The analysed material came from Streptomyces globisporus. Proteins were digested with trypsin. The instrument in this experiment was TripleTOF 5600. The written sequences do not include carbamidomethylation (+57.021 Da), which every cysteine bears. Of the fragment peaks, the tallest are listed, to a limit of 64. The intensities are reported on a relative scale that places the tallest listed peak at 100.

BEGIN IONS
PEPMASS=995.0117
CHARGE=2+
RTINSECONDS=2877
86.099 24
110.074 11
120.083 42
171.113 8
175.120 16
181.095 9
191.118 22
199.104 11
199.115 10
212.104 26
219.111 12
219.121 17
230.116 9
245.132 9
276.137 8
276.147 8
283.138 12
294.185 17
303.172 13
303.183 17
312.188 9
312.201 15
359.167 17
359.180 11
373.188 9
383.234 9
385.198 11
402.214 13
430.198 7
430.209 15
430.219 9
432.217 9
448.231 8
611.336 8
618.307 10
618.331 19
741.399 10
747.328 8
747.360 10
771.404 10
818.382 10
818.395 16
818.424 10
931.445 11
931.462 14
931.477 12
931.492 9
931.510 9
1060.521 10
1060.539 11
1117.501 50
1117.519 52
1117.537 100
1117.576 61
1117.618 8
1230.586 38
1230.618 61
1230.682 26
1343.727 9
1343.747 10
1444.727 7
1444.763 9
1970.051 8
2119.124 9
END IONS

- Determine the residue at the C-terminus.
  R, arginine.

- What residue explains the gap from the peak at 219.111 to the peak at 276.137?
  The match is glycine (G): gap 57.026, residue mass 57.021.

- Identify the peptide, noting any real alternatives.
  FAGTAPTLLGELAESVEGAR
Certainty: 0.99

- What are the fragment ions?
  86.10: Imm-L/I
120.08: Imm-F
171.11: LG internal
175.12: y1
191.12: a2
219.11: b2
276.14: b3
303.18: y3
312.19: PTL internal
359.17: b4-H2O
430.21: b5-H2O
432.22: y4
611.34: PTLLGE internal
618.33: y6
741.40: b8-H2O
747.36: y7
771.40: y15^2
818.40: y8
931.48: y9
1060.52: y10
1117.54: y11
1230.62: y12
1343.73: y13
1444.76: y14

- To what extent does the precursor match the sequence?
  Calc. m/z 995.0180, error -6.3 ppm.

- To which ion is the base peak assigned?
  m/z 1117.537 is assigned as y11, that is, the last 11 residues (GELAESVEGAR), charge 1+.

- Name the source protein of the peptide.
  Aminotransferase class I/classII large domain-containing protein (SGL43_02451, A0ABN8UYR5), residues 195 to 214; number of other genes with the same peptide: 1.